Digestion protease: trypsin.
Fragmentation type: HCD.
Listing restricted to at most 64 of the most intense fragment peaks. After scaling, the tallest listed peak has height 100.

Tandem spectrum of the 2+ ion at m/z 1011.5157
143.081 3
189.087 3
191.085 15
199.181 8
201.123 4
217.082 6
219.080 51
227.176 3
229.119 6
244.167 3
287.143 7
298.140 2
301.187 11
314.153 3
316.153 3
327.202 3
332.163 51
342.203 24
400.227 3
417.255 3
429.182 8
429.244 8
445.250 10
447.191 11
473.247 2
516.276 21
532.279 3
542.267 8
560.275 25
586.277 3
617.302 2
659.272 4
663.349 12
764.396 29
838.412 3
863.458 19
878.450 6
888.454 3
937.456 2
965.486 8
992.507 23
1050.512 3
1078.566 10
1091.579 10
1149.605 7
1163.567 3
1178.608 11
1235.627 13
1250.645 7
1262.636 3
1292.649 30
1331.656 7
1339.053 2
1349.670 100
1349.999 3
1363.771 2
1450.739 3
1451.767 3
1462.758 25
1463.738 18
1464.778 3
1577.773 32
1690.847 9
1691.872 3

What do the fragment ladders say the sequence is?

The uncharged mass of the precursor at m/z 1011.5157 (2+) is 2021.017 Da.

y ions: C-terminus first, starting mass water plus a proton (19.018):
y2 244.167: +225.149 = a mass that would fit K + P
y3 301.187: +57.020 = G
y4 429.244: +128.057 = Q
y5 516.276: +87.032 = S
y6 663.349: +147.073 = F
y7 764.396: +101.047 = T
y8 863.458: +99.062 = V
y9 992.507: +129.049 = E
y10 1091.579: +99.072 = V
y11 1178.608: +87.029 = S
y12 1235.627: +57.019 = G
y13 1292.649: +57.022 = G
y14 1349.670: +57.021 = G
y15 1462.758: +113.088 = L/I
y16 1577.773: +115.015 = D
y17 1690.847: +113.074 = L/I
The whole peptide (MH+) lies 331.18 above the last y ion, matching unidentified residues

Beginning at a proton (1.007), read the b ions from the N-terminus:
b2 219.080: +218.073 = a mass that would fit A + M(+15.99), or M + S
b3 332.163: +113.083 = L/I
b4 445.250: +113.087 = L/I
b5 560.275: +115.025 = D

These steps get as far as <gap 218.073>LLDLGGGSVEVTFSQG<gap 225.149>, leaving the gaps open. L is written for L/I.

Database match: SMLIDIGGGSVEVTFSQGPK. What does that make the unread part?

218.073: SM, 218.073 by calculation
225.149: PK, 225.148 by calculation
Whole peptide: calculated 2021.014 Da, measured 2021.017.

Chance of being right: 99%
Peak assignments:
a2	191.085
LI-CO internal	199.181
VT internal	201.123
b2	219.080
LI internal	227.176
ID internal	229.119
y2	244.167
SVE-H2O internal	298.140
y3	301.187
b3-H2O	314.153
SVE internal	316.153
b3	332.163
LID internal	342.203
a4	417.255
y4	429.244
b4	445.250
y5	516.276
a5	532.279
b5-H2O	542.267
b5	560.275
y6	663.349
y7	764.396
y8	863.458
y9	992.507
y10	1091.579
y11	1178.608
y12	1235.627
y13	1292.649
y14-H2O	1331.656
y14	1349.670
y15	1462.758
y16	1577.773
y17	1690.847